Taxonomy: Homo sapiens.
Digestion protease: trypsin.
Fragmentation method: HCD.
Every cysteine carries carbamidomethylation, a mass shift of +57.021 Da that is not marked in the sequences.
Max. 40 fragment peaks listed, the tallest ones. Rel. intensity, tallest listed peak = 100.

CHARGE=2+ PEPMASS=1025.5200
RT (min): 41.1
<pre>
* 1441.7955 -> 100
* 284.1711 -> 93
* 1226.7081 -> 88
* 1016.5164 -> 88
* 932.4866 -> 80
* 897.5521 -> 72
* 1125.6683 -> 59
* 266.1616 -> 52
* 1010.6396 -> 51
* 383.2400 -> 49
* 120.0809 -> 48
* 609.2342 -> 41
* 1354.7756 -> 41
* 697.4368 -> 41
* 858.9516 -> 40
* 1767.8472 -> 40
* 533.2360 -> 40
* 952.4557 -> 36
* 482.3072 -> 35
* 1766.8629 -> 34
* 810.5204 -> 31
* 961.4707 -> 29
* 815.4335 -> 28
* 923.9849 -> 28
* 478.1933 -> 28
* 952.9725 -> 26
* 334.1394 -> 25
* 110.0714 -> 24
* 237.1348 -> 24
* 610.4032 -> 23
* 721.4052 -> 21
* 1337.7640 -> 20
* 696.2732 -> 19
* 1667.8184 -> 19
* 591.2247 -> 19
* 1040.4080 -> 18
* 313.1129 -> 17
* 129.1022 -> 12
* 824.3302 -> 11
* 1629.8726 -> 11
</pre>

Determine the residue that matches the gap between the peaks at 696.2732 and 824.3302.
gap=128.0570; residue=glutamine (Q); residue mass=128.0586

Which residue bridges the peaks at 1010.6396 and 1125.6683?
Subtraction gives 115.0287, which matches the residue mass of aspartate (D) (115.0269).

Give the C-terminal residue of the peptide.
Lysine, symbol K.

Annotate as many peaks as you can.
1441.7955,y13
284.1711,y2
1226.7081,y11
1016.5164,p-H2O²⁺
932.4866,y17²⁺
897.5521,y8
1125.6683,y10
266.1616,y2-H2O
1010.6396,y9
383.2400,y3
120.0809,Imm-F
609.2342,b6
1354.7756,y12
697.4368,y6
858.9516,y16²⁺
952.4557,b18²⁺
482.3072,y4
1766.8629,b17
810.5204,y7
815.4335,y15²⁺
923.9849,y17-NH3²⁺
478.1933,b5
334.1394,b3
110.0714,Imm-H
237.1348,int(VH)
610.4032,y5
721.4052,y13²⁺
1337.7640,y12-NH3
696.2732,b7
1667.8184,b16
591.2247,b6-H2O
1040.4080,b10
129.1022,y1-H2O
824.3302,b8
1629.8726,y15

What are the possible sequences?
ADFSGMSQTDLSLSKVVHK
Certainty: 99%
Next best: n/a

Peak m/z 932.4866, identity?
The peak at m/z 932.4866 belongs to y17²⁺, i.e. the last 17 residues (FSGMSQTDLSLSKVVHK), charge 2+.

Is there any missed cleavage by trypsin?
Number missed: 1, directly after K15.

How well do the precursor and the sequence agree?
By calculation the m/z is 1025.5173, which means an error of +2.6 ppm.